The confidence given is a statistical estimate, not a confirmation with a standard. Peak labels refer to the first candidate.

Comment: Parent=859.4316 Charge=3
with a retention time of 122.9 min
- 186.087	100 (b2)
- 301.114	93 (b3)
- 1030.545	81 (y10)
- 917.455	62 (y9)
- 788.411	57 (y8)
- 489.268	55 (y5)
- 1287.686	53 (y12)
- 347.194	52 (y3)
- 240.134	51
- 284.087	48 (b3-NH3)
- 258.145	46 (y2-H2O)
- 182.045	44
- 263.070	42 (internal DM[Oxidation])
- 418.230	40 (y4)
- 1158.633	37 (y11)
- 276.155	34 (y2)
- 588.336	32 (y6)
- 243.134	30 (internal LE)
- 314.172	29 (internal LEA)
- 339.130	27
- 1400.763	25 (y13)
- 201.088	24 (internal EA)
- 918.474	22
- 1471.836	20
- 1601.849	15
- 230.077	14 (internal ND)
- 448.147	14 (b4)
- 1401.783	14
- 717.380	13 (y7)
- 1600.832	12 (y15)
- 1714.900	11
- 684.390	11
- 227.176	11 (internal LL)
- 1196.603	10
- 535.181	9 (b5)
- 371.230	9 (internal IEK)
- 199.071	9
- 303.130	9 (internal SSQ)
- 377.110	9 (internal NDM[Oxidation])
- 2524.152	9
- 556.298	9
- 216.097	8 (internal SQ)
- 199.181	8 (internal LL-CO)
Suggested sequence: ANDM[Oxidation]SSQLLEAIEKLEAEVAAAEK
Conf.: very high
Close rivals: n/a
Mods: oxidation on M4
Monoisotopic mass: 2575.2687 Da
Cleavages seen: 17 of 23
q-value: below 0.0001

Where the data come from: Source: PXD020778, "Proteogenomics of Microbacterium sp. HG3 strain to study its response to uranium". Sample species: Microbacterium sp. Digestion enzyme: trypsin. MS used: Q Exactive HF.